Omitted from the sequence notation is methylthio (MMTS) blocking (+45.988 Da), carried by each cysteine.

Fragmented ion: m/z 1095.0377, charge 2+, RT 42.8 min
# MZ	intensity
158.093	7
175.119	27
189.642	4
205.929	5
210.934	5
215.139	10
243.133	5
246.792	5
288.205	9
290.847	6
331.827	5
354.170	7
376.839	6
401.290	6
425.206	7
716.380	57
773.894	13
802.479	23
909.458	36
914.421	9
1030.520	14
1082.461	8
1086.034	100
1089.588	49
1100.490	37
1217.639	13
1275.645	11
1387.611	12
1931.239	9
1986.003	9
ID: ELEAAEDRADSAESNLSLIR, probability 99%
Error: +0.0 ppm; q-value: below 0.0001; Source protein: Paramyosin, long form (LOC103508718, A0A3Q0IRX6); Protein positions: 1302-1321; Taxon: Diaphorina citri; Stretches of unproven order: A4-E6, A9-D10, S11-E13, S14-S17
Peak labels: 1086.034 is p-H2O^2 | 716.380 is y13^2 | 1089.588 is y10 | 1100.490 is b10 | 909.458 is y17^2 | 175.119 is y1 | 802.479 is y7 | 1030.520 is y19^2 | 773.894 is y14^2 | 1387.611 is b13 | 1275.645 is y12 | 215.139 is a2 | 288.205 is y2 | 914.421 is b8 | 1082.461 is b10-H2O | 354.170 is b3-H2O | 425.206 is b4-H2O | 158.093 is y1-NH3 | 401.290 is y3 | 243.133 is b2

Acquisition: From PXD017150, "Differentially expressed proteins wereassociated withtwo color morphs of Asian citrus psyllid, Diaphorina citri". The sample was taken from Diaphorina citri. Proteins were subjected to digestion with trypsin. The peptides were measured on Q Exactive.